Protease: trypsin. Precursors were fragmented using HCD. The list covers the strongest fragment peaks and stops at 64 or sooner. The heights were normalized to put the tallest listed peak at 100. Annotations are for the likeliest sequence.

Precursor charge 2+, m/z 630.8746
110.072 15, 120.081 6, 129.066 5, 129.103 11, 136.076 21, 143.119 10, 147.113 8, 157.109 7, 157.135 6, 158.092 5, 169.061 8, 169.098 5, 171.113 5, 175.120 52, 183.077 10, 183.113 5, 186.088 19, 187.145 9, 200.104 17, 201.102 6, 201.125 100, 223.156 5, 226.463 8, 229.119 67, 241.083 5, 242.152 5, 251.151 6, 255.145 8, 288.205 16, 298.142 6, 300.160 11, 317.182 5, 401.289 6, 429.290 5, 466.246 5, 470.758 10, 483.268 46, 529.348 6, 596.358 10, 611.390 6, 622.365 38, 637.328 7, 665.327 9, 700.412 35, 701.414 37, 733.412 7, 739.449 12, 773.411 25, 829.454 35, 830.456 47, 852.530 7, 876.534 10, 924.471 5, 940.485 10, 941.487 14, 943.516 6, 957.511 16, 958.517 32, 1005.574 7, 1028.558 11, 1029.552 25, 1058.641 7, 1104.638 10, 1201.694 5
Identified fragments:
175.120	y1
876.534	y7
1005.574	y8
1104.638	y9
611.390	b5
739.449	b6
852.530	b7
157.109	y1-H2O
158.092	y1-NH3
622.365	precursor-NH3++
136.076	immonium Y
Ranking:
1. RVELLQLYAR [99%]
Calculated monoisotopic mass: 1259.7350 Da; Matched intensity: 18%; Bond coverage: 7 of 9; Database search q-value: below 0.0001